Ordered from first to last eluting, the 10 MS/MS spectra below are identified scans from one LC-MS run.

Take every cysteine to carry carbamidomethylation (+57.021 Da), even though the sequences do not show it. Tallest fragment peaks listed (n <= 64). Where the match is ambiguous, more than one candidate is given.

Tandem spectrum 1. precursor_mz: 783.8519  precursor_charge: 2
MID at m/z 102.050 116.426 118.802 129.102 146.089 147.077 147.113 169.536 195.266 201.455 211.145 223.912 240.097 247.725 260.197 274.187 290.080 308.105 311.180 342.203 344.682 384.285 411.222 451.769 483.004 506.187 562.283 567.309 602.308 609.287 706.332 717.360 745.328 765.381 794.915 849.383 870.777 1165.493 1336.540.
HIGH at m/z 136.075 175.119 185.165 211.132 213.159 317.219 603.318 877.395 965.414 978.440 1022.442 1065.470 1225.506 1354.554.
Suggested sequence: LVECSTCNSNQVR
Probability correct: 99%
Theoretical neutral mass: 1565.6926 Da
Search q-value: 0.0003
Order taken from the database: L1-V2, S9-Q11
Labelled peaks: {"175.119": "y1 +R", "274.187": "y2 +V", "603.318": "y5 +SNQ", "717.360": "y6 +N", "877.395": "y7 +C", "978.440": "y8 +T", "1065.470": "y9 +S", "1225.506": "y10 +C", "1354.554": "y11 +E", "213.159": "b2 +LV", "342.203": "b3 +E", "1336.540": "y11-H2O", "185.165": "a2", "290.080": "int(EC)"}

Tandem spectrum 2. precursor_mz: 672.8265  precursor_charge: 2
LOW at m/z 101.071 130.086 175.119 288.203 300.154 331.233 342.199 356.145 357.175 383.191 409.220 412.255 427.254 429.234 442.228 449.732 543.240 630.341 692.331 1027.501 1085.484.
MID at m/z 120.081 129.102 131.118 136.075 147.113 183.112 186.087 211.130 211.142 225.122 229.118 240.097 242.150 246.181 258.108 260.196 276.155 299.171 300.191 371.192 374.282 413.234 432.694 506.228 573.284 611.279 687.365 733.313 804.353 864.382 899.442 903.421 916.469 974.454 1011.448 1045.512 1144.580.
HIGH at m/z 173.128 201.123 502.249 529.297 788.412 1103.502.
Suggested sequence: LQEAVACAPEEK
Probability correct: 99%
Theoretical neutral mass: 1343.6391 Da
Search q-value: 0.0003
Order taken from the database: L1-Q2, P9-E10
Labelled peaks: {"147.113": "y1 +K", "276.155": "y2 +E", "502.249": "y4 +PE", "573.284": "y5 +A", "733.313": "y6 +C", "804.353": "y7 +A", "903.421": "y8 +V", "974.454": "y9 +A", "1103.502": "y10 +E", "242.150": "b2 +LQ", "371.192": "b3 +E", "442.228": "b4 +A", "129.102": "y1-H2O", "130.086": "y1-NH3", "1085.484": "y10-H2O", "225.122": "b2-NH3", "300.154": "int(EAV)", "356.145": "int(PEE)", "101.071": "immonium Q"}

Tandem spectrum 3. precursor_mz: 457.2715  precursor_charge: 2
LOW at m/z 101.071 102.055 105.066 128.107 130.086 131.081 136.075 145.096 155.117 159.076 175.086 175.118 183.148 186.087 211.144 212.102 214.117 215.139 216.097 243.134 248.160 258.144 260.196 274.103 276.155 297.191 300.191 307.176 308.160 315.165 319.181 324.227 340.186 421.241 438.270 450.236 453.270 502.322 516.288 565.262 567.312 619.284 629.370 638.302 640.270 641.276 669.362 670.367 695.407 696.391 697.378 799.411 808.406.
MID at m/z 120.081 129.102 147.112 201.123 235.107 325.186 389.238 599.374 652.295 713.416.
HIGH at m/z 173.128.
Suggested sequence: TVNPLIEK
Probability correct: 99%
Theoretical neutral mass: 912.5280 Da
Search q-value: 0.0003
Order taken from the database: T1-V2
Labelled peaks: {"147.112": "y1 +K", "276.155": "y2 +E", "389.238": "y3 +I", "502.322": "y4 +L", "599.374": "y5 +P", "300.191": "y5²⁺", "713.416": "y6 +N", "201.123": "b2 +TV", "315.165": "b3 +N", "129.102": "y1-H2O", "130.086": "y1-NH3", "258.144": "y2-H2O", "695.407": "y6-H2O", "696.391": "y6-NH3", "173.128": "a2", "183.148": "int(PL-CO)", "211.144": "int(PL)", "212.102": "int(NP)", "214.117": "int(VN)", "215.139": "int(IE-CO)", "243.134": "int(IE)", "324.227": "int(PLI)", "325.186": "int(NPL)", "438.270": "int(NPLI)", "453.270": "int(PLIE)", "102.055": "immonium E"}

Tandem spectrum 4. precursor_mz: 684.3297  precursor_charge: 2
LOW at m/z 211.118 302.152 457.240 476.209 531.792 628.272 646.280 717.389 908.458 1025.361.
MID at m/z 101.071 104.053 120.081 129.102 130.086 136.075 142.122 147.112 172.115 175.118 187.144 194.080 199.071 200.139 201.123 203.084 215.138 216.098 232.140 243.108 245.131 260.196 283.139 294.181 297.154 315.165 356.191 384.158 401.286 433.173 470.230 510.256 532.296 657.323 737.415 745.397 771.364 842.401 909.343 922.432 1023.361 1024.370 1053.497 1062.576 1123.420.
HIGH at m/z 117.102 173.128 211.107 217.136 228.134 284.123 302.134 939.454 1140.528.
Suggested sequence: VQSNPANFSEFK
Probability correct: 90%
Theoretical neutral mass: 1366.6517 Da
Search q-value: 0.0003
Order taken from the database: V1-Q2, S9-E10
Labelled peaks: {"147.112": "y1 +K", "294.181": "y2 +F", "510.256": "y4 +SE", "657.323": "y5 +F", "771.364": "y6 +N", "842.401": "y7 +A", "939.454": "y8 +P", "470.230": "y8²⁺", "1053.497": "y9 +N", "1140.528": "y10 +S", "228.134": "b2 +VQ", "315.165": "b3 +S", "129.102": "y1-H2O", "130.086": "y1-NH3", "922.432": "y8-NH3", "211.107": "b2-NH3", "297.154": "b3-H2O", "200.139": "a2", "216.098": "int(QS)", "283.139": "int(NPA)", "646.280": "int(PANFSE)", "101.071": "immonium Q", "120.081": "immonium F"}

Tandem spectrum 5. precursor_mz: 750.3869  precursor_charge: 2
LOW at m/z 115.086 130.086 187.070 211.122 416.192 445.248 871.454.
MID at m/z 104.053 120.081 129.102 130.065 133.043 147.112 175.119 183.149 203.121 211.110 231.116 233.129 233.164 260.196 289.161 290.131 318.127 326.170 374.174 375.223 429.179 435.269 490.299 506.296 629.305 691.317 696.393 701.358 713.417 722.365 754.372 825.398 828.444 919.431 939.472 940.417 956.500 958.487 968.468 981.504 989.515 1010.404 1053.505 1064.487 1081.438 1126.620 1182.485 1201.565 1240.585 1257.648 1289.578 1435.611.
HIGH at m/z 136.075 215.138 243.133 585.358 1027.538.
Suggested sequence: LEMVAQDQPIDLK
Probability correct: 90%
Theoretical neutral mass: 1498.7701 Da
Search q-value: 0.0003
Order taken from the database: L1-E2, P9-I10
Labelled peaks: {"147.112": "y1 +K", "260.196": "y2 +L", "375.223": "y3 +D", "585.358": "y5 +PI", "713.417": "y6 +Q", "828.444": "y7 +D", "956.500": "y8 +Q", "1027.538": "y9 +A", "1257.648": "y11 +MV", "243.133": "b2 +LE", "374.174": "b3 +M", "1240.585": "b11", "129.102": "y1-H2O", "130.086": "y1-NH3", "696.393": "y6-NH3", "939.472": "y8-NH3", "215.138": "a2", "203.121": "int(MV-CO)", "231.116": "int(MV)", "326.170": "int(PID)", "104.053": "immonium M"}

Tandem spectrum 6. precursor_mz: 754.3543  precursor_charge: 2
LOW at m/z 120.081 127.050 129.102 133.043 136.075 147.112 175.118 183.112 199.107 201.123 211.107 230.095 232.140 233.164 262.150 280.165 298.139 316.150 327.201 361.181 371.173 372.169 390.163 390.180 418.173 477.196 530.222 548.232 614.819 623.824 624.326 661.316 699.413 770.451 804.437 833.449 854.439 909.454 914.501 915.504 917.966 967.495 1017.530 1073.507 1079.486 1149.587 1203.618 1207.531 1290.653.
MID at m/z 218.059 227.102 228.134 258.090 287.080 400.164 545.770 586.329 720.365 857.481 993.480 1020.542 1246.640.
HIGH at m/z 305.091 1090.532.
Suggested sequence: CGSLPCLPYVEGR
Probability correct: 99%
Theoretical neutral mass: 1506.6959 Da
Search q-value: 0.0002
Order taken from the database: C1-G2, P8-V10
Labelled peaks: {"175.118": "y1 +R", "232.140": "y2 +G", "361.181": "y3 +E", "720.365": "y6 +PYV", "833.449": "y7 +L", "993.480": "y8 +C", "1090.532": "y9 +P", "545.770": "y9²⁺", "1203.618": "y10 +L", "1290.653": "y11 +S", "218.059": "b2 +CG", "305.091": "b3 +S", "418.173": "b4 +L", "1073.507": "y9-NH3", "287.080": "b3-H2O", "400.164": "b4-H2O", "133.043": "a1", "390.180": "a4", "183.112": "int(SL-H2O)", "201.123": "int(SL)", "230.095": "int(PC-CO)", "258.090": "int(PC)", "371.173": "int(LPC)", "136.075": "immonium Y"}
Probable second peptide in the scan: LFPEYSAIPVQSR/2 at m/z 753.90, with y2 262.150, y5 586.329, y6 699.413, y7 770.451, y8 857.481, y9 1020.542, y10 1149.587, y11 1246.640

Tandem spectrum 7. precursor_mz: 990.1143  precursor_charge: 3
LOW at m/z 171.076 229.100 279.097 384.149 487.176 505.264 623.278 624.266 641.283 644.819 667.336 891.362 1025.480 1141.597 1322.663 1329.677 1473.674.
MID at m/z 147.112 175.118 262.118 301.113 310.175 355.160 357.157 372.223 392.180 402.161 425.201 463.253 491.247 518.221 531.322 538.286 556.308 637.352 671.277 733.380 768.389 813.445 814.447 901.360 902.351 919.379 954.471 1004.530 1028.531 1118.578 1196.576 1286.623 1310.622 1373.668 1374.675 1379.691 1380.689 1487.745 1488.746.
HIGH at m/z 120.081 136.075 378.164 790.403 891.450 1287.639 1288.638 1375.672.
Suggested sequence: ADNTPAADYPMQANEGGFNITGSDGSLVR
Probability correct: 90%
Theoretical neutral mass: 2967.3305 Da
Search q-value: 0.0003
Order taken from the database: A1-N3, P5-A7, D8-Y9, P10-E15, G17-F18, S23-D24, G25-V28
Labelled peaks: {"175.118": "y1 +R", "531.322": "y5", "733.380": "y7 +SD", "790.403": "y8 +G", "891.450": "y9 +T", "1004.530": "y10 +I", "1118.578": "y11 +N", "1322.663": "y13 +GF", "1379.691": "y14 +G", "1025.480": "y20²⁺", "301.113": "b3 +ADN", "402.161": "b4 +T", "641.283": "b7 +PAA", "919.379": "b9 +DY", "384.149": "b4-H2O", "623.278": "b7-H2O", "624.266": "b7-NH3", "901.360": "b9-H2O", "902.351": "b9-NH3", "229.100": "int(PM)", "262.118": "int(FN)", "279.097": "int(DY)", "355.160": "int(PAAD)", "357.157": "int(PMQ)", "518.221": "int(PAADY)", "671.277": "int(PMQANE)", "120.081": "immonium F", "136.075": "immonium Y", "1380.689": "y14+i"}

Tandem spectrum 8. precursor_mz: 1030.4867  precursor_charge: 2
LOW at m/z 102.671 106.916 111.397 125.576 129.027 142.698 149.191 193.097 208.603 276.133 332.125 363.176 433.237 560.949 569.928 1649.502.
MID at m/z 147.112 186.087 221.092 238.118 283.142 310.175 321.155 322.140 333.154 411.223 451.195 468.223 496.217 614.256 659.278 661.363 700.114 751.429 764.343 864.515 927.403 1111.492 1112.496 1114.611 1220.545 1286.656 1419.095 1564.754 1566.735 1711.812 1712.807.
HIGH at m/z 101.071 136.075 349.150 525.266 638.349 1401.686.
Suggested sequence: YGQFYDGDSYIILNTYK
Probability correct: 99%
Theoretical neutral mass: 2058.9575 Da
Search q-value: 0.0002
Order taken from the database: Y1-G2, G7-D8, S9-Y10
Labelled peaks: {"147.112": "y1 +K", "310.175": "y2 +Y", "411.223": "y3 +T", "525.266": "y4 +N", "638.349": "y5 +L", "751.429": "y6 +I", "864.515": "y7 +I", "1114.611": "y9 +SY", "1286.656": "y11 +GD", "1401.686": "y12 +D", "1564.754": "y13 +Y", "1711.812": "y14 +F", "221.092": "b2 +YG", "349.150": "b3 +Q", "496.217": "b4 +F", "659.278": "b5 +Y", "332.125": "b3-NH3", "193.097": "a2", "321.155": "a3", "468.223": "a4", "186.087": "int(GQ)", "276.133": "int(QF)", "333.154": "int(GQF)", "101.071": "immonium Q", "136.075": "immonium Y"}

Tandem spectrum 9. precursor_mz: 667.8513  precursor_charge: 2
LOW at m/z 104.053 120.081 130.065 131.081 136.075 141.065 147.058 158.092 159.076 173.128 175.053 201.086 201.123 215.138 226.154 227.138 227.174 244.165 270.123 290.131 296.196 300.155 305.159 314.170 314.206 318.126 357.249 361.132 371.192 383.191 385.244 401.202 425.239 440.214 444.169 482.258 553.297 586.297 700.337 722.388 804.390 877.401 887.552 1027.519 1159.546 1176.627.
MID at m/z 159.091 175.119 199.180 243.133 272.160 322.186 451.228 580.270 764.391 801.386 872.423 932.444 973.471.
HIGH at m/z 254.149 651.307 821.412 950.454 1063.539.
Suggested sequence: ASILEGLAEEFR
Probability correct: 99%
Theoretical neutral mass: 1333.6878 Da
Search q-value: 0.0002
Order taken from the database: A1-S2
Labelled peaks: {"175.119": "y1 +R", "322.186": "y2 +F", "451.228": "y3 +E", "580.270": "y4 +E", "651.307": "y5 +A", "764.391": "y6 +L", "821.412": "y7 +G", "950.454": "y8 +E", "1063.539": "y9 +L", "1176.627": "y10 +I", "159.076": "b2 +AS", "272.160": "b3 +I", "385.244": "b4 +L", "158.092": "y1-NH3", "305.159": "y2-NH3", "804.390": "y7-NH3", "932.444": "y8-H2O", "141.065": "b2-H2O", "254.149": "b3-H2O", "553.297": "b6-H2O", "131.081": "a2", "244.165": "a3", "357.249": "a4", "173.128": "int(SI-CO)", "199.180": "int(IL-CO)", "201.086": "int(AE)", "201.123": "int(SI)", "215.138": "int(LE-CO)", "227.174": "int(IL)", "243.133": "int(LE)", "296.196": "int(SIL-H2O)", "300.155": "int(LEG)", "314.170": "int(LAE)", "314.206": "int(SIL)", "371.192": "int(EGLA)", "120.081": "immonium F"}

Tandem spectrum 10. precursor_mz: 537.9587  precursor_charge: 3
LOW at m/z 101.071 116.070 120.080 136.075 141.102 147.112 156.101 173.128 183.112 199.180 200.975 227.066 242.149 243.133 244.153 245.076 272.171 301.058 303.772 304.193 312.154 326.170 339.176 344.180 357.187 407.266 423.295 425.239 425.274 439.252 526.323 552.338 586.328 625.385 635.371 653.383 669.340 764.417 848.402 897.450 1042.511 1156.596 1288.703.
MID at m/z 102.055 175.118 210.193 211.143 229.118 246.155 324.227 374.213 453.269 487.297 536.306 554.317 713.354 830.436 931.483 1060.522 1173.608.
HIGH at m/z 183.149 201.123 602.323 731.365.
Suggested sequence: DIPILETVEDIQAR
Probability correct: 99%
Theoretical neutral mass: 1610.8516 Da
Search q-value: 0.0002
Order taken from the database: D1-I2
Labelled peaks: {"175.118": "y1 +R", "246.155": "y2 +A", "374.213": "y3 +Q", "487.297": "y4 +I", "244.153": "y4²⁺", "602.323": "y5 +D", "731.365": "y6 +E", "830.436": "y7 +V", "931.483": "y8 +T", "1060.522": "y9 +E", "1173.608": "y10 +L", "229.118": "b2 +DI", "326.170": "b3 +P", "439.252": "b4 +I", "552.338": "b5 +L", "357.187": "y3-NH3", "713.354": "y6-H2O", "1042.511": "y9-H2O", "764.417": "b7-H2O", "201.123": "a2", "183.149": "int(IP-CO)", "211.143": "int(IP)", "227.066": "int(ED-H2O)", "242.149": "int(IQ)", "243.133": "int(LE)", "245.076": "int(ED)", "324.227": "int(IPI)", "344.180": "int(LET)", "453.269": "int(PILE)", "554.317": "int(PILET)", "653.383": "int(PILETV)", "101.071": "immonium Q", "102.055": "immonium E"}

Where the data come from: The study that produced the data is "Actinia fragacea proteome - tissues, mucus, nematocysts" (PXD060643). Source organism: Actinia fragacea. Experimental condition: material: nematocysts; extract: SDT buffer protein extract, trypsin digest. The digest was prepared with trypsin. Spectra from Q Exactive HF.